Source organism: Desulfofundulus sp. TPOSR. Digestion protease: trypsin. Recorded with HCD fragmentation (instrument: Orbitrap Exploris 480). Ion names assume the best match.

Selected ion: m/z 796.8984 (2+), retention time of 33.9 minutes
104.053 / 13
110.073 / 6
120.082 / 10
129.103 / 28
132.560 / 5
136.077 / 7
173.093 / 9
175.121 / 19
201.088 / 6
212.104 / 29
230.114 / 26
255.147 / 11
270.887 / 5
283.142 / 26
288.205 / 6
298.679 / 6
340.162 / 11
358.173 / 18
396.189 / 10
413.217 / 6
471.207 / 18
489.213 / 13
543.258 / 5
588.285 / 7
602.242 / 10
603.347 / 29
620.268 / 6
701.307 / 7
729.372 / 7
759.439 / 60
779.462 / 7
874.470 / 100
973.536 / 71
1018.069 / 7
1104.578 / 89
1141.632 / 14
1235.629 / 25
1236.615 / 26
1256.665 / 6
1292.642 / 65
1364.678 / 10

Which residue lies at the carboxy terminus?
R, that is, arginine.

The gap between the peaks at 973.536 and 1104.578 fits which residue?
Gap 131.042: methionine (M), residue mass 131.040.

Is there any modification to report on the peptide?
Negative.

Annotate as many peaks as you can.
y1 +R at 175.121, y2 +L at 288.205, y5 +SEV at 603.347, y7 +GV at 759.439, y8 +D at 874.470, y9 +V at 973.536, y10 +M at 1104.578, y11 +M at 1235.629, y12 +G at 1292.642, b3 +GAT at 230.114, b5 +AG at 358.173, b6 +M at 489.213, b7 +M at 620.268, b3-H2O at 212.104, b4-H2O at 283.142, b5-H2O at 340.162, b6-H2O at 471.207, b7-H2O at 602.242, b8-H2O at 701.307, int(AT) at 173.093, immonium M at 104.053

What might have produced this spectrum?
GATAGMMVDGVSEVLR
Est. probability: 0.99
Alternative assignments: none found

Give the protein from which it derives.
Chemotaxis protein CheW (GFC01_04645, A0A6N7INI1, Desulfofundulus thermobenzoicus), residues 87 to 102; it is shared, with other genes numbering 1.